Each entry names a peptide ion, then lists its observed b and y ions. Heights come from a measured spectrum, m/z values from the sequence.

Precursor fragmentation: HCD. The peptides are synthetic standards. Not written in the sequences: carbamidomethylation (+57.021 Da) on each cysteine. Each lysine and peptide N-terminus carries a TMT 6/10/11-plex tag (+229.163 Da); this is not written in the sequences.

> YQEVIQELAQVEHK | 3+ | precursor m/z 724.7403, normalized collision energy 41
257.171 ... 180 [y2++]
321.692 ... 30 [y3++]
376.276 ... 510 [y1]
393.234 ... 90 [b1]
470.774 ... 20 [y6++]
513.335 ... 480 [y2]
521.292 ... 150 [b2]
642.377 ... 300 [y3]
650.335 ... 740 [b3]
741.446 ... 190 [y4]
749.403 ... 1000 [b4]
862.487 ... 530 [b5]
869.504 ... 70 [y5]
940.541 ... 110 [y6]
990.546 ... 190 [b6]
1053.625 ... 30 [y7]
1119.588 ... 250 [b7]
1182.668 ... 20 [y8]
1232.672 ... 50 [b8]
1303.710 ... 30 [b9]

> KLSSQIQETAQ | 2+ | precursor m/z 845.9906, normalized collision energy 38
147.076 ... 390 [y1]
218.114 ... 190 [y2]
319.161 ... 40 [y3]
448.204 ... 10 [y4]
501.821 ... 1000 [b5++]
558.363 ... 550 [b6++]
587.428 ... 150 [b1]
622.392 ... 810 [b7++]
686.914 ... 590 [b8++]
700.512 ... 60 [b2]
737.438 ... 200 [b9++]
772.956 ... 30 [b10++]
787.544 ... 50 [b3]
874.576 ... 50 [b4]
1002.635 ... 220 [b5]
1115.719 ... 120 [b6]
1243.777 ... 60 [b7]
1372.820 ... 30 [b8]

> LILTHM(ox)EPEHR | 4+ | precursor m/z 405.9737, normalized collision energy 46
156.593 ... 50 [y2++]
175.119 ... 480 [y1]
269.640 ... 30 [y4++]
312.178 ... 400 [y2]
343.254 ... 1000 [b1]
404.268 ... 20 [b5++]
441.220 ... 80 [y3]
456.338 ... 500 [b2]
538.273 ... 210 [y4]
569.422 ... 180 [b3]
667.316 ... 40 [y5]
670.470 ... 150 [b4]

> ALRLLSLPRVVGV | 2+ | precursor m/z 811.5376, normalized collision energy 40
118.086 ... 71 [y1]
175.108 ... 262 [y2]
274.176 ... 95 [y3]
301.207 ... 762 [b1]
414.291 ... 333 [b2]
442.300 ... 143 [b6++]
498.842 ... 238 [b7++]
547.368 ... 190 [b8++]
570.393 ... 310 [b3]
604.896 ... 428 [y11++]
625.419 ... 1000 [b9++]
626.398 ... 524 [y6]
661.438 ... 214 [y12++]
674.953 ... 167 [b10++]
724.487 ... 286 [b11++]
739.482 ... 190 [y7]
752.998 ... 262 [b12++]
796.561 ... 167 [b5]
826.515 ... 262 [y8]
883.593 ... 262 [b6]
939.599 ... 381 [y9]
996.677 ... 428 [b7]
1052.683 ... 381 [y10]
1093.729 ... 71 [b8]
1208.784 ... 71 [y11]

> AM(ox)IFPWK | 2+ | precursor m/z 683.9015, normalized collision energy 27
301.207 ... 290 [b1]
376.276 ... 280 [y1]
448.243 ... 160 [b2]
561.327 ... 280 [b3]
659.408 ... 1000 [y3]
708.395 ... 640 [b4]
805.448 ... 40 [b5]
806.476 ... 330 [y4]
919.560 ... 110 [y5]
991.527 ... 80 [b6]
1066.596 ... 70 [y6]

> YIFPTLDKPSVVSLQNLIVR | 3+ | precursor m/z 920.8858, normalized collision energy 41
175.119 ... 290 [y1]
274.187 ... 50 [y2]
387.271 ... 40 [y3]
393.234 ... 1000 [b1]
500.355 ... 40 [y4]
506.318 ... 690 [b2]
614.398 ... 50 [y5]
653.386 ... 470 [b3]
718.931 ... 190 [b8++]
742.457 ... 70 [y6]
750.439 ... 20 [b4]
810.974 ... 70 [b10++]
841.530 ... 430 [y13++]
851.486 ... 90 [b5]
855.541 ... 60 [y7]
860.508 ... 90 [b11++]
899.043 ... 30 [y14++]
910.042 ... 80 [b12++]
942.573 ... 160 [y8]
953.558 ... 110 [b13++]
955.585 ... 30 [y15++]
964.570 ... 40 [b6]
1006.109 ... 20 [y16++]
1010.100 ... 20 [b14++]
1041.641 ... 140 [y9]
1054.636 ... 140 [y17++]
1074.130 ... 20 [b15++]
1079.597 ... 170 [b7]
1128.170 ... 50 [y18++]
1131.151 ... 30 [b16++]
1140.710 ... 60 [y10]
1184.712 ... 20 [y19++]
1227.742 ... 90 [y11]
1324.795 ... 470 [y12]
1682.053 ... 40 [y13]
1797.080 ... 20 [y14]

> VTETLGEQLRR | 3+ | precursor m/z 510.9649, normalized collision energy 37
166.114 ... 10 [y2++]
175.119 ... 1000 [y1]
222.656 ... 30 [y3++]
286.685 ... 290 [y4++]
329.239 ... 180 [b1]
331.220 ... 20 [y2]
351.206 ... 40 [y5++]
379.717 ... 90 [y6++]
430.286 ... 180 [b2]
436.259 ... 60 [y7++]
444.304 ... 40 [y3]
486.783 ... 240 [y8++]
551.304 ... 40 [y9++]
559.329 ... 460 [b3]
572.363 ... 50 [y4]
601.828 ... 220 [y10++]
660.377 ... 590 [b4]
678.888 ... 270 [b10++]
701.405 ... 20 [y5]
758.427 ... 100 [y6]
773.461 ... 90 [b5]
830.482 ... 130 [b6]
871.511 ... 20 [y7]
959.525 ... 90 [b7]
972.559 ... 20 [y8]
1087.583 ... 30 [b8]
1200.667 ... 30 [b9]
1202.649 ... 30 [y10]